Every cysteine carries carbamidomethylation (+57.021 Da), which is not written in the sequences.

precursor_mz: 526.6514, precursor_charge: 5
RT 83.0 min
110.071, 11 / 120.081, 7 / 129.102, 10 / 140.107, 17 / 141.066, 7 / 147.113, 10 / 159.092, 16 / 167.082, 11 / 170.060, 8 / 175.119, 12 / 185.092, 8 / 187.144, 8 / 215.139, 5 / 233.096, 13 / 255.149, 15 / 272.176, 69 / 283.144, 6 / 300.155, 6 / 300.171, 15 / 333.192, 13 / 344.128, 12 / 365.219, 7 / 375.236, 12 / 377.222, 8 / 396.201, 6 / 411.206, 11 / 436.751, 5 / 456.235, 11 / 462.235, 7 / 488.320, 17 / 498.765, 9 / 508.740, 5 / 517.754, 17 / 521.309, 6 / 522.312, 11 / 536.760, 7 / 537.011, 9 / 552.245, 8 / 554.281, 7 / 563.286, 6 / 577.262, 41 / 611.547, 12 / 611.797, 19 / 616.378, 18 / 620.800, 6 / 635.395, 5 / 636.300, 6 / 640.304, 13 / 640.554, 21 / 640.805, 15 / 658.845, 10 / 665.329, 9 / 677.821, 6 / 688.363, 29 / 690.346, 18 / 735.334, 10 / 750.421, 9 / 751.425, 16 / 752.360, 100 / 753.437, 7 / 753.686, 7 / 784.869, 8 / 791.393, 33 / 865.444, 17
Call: ADK(prop)DYHFKVDNDENEHQLSLR
Match probability: 0.55
Not ruled out: ADKDYHFK(prop)VDNDENEHQLSLR, probability 0.25; none of these, probability 0.20
Same sequence; the site is what is uncertain.
Measured neutral mass: 2628.221 Da
Fragment matches for the first candidate:
611.797,y10-H2O²⁺
616.378,y5
488.320,y4
375.236,y3
175.119,y1
110.071,imm(H)
735.334,y12²⁺
498.765,y8²⁺
377.222,y6²⁺
784.869,y13²⁺
753.437,y6
554.281,y9-H2O²⁺
120.081,imm(F)
753.686,y18³⁺
620.800,y10²⁺
563.286,y9²⁺
677.821,y11²⁺

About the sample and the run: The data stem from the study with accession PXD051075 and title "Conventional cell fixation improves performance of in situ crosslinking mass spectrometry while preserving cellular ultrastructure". Species in the dataset: Escherichia coli and Homo sapiens. Conditions of this sample: strain: A549; material: cells; treatment: 4% formaldehyde fixation; dose: 1 mM labeling reagent; time: 30 min labeling; medium: Ham's F-12K with 10% FBS. Proteolysis was carried out with trypsin. Acquisition: HCD on Orbitrap Eclipse.